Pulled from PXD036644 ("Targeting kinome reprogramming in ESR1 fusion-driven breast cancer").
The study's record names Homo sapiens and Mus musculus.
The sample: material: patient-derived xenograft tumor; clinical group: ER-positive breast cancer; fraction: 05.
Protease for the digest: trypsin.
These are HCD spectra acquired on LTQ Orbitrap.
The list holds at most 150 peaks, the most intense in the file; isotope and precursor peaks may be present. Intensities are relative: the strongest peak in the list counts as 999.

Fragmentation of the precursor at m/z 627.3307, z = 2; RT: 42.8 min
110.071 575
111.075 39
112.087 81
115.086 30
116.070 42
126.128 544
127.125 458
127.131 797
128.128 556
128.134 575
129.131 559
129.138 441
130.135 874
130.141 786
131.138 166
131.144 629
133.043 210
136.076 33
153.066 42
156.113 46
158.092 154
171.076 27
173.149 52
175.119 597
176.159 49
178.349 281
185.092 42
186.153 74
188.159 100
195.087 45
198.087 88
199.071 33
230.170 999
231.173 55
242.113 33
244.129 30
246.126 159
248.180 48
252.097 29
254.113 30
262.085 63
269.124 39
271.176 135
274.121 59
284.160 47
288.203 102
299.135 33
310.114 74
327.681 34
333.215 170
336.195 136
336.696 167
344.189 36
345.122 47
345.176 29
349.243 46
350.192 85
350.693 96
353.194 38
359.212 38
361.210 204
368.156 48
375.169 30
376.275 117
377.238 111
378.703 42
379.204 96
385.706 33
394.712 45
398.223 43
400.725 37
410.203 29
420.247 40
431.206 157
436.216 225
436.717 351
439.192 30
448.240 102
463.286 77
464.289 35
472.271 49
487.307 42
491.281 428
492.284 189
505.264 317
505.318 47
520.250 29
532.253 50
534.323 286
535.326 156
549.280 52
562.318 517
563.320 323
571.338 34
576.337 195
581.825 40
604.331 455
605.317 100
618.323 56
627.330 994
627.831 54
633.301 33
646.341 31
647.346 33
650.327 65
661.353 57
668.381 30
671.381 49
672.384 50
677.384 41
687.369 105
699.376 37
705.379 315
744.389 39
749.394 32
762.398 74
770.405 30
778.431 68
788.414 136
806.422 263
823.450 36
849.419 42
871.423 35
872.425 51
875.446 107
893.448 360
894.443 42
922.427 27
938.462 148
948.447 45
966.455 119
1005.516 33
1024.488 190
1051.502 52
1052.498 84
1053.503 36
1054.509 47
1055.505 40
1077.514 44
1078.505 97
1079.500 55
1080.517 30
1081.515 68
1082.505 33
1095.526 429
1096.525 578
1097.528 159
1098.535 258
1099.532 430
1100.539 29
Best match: (tmt)-MSGVTTC(cam)LR
Confidence: 0.99
Calculated monoisotopic mass: 1252.6471 Da
Precursor error: -0.2 ppm
Intensity explained: 58%
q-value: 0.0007
Precursor neutral mass: 1252.647 Da
Residues the ladder does not order: none
Fragment matches: Imm-R-NH3 at 112.087, reporter ion at 126.128, reporter ion at 127.125, reporter ion at 127.131, reporter ion at 128.128, reporter ion at 128.134, reporter ion at 129.131, reporter ion at 129.138, reporter ion at 130.135, reporter ion at 130.141, reporter ion at 131.138, reporter ion at 131.144, Imm-C(cam) at 133.043, y1-NH3+ at 158.092, y1+ at 175.119, intact tag at 230.170, intact tag isotope at 231.173, int SGV at 244.129, y2-NH3+ at 271.176, y2+ at 288.203, a1+ at 333.215, int SGVT at 345.176, b1+ at 361.210, int TC(cam)L at 375.169, a2+ at 420.247, y3-NH3+ at 431.206, b2+ at 448.240, b3+ at 505.264, y4-NH3+ at 532.253, y4+ at 549.280, a4+ at 576.337, b4+ at 604.331, prec-H2O++ at 618.323, prec++ at 627.330, prec++ isotope at 627.831, y5-NH3+ at 633.301, y5+ at 650.327, a5+ at 677.384, b5-H2O+ at 687.369, b5+ at 705.379, y6+ at 749.394, a6+ at 778.431, b6-H2O+ at 788.414, b6+ at 806.422, y8-H2O+ at 875.446, y8+ at 893.448, a7+ at 938.462, b7-H2O+ at 948.447, b7+ at 966.455